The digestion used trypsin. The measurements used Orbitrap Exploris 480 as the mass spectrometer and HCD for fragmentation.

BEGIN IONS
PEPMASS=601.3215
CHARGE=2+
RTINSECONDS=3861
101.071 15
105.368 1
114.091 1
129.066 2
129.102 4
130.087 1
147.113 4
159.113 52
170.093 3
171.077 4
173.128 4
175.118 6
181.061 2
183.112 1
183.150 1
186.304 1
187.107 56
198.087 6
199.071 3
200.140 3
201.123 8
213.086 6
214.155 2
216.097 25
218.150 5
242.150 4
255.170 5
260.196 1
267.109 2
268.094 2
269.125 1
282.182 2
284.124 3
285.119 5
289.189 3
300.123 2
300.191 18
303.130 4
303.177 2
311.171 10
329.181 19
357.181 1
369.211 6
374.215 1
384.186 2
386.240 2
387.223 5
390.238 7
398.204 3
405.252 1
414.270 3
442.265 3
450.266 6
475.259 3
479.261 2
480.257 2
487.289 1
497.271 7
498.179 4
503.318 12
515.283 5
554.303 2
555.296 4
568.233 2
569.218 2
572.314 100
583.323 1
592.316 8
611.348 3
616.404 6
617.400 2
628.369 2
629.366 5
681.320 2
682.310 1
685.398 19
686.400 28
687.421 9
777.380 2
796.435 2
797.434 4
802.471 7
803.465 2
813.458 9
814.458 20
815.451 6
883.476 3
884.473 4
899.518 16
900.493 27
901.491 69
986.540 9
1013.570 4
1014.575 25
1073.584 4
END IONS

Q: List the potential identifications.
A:
- QSSPDAILTAAK | very high

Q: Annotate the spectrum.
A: 101.071 -> a1 | 129.102 -> y1-18 | 130.087 -> y1-17 | 147.113 -> y1 | 198.087 -> b2-18 | 199.071 -> b2-17 | 200.140 -> y2-18 | 201.123 -> y2-17 | 216.097 -> b2 | 218.150 -> y2 | 284.124 -> int PDA | 285.119 -> b3-18 | 289.189 -> y3 | 300.191 -> y6-17^2 | 303.130 -> b3 | 390.238 -> y4 | 450.266 -> y9^2 | 498.179 -> b5-17 | 503.318 -> y5 | 568.233 -> b6-18 | 569.218 -> b6-17 | 592.316 -> prec-18^2 | 616.404 -> y6 | 681.320 -> b7-18 | 682.310 -> b7-17 | 802.471 -> y8 | 899.518 -> y9 | 986.540 -> y10 | 1073.584 -> y11
Another precursor seems to contribute: SVISQIPTAQR (2+, m/z 600.34): 175.118 -> y1 | 187.107 -> b2 | 303.177 -> y2 | 374.215 -> y3 | 387.223 -> b4 | 475.259 -> y4 | 515.283 -> b5 | 572.314 -> y5 | 628.369 -> b6 | 685.398 -> y6 | 813.458 -> y7 | 900.493 -> y8 | 1013.570 -> y9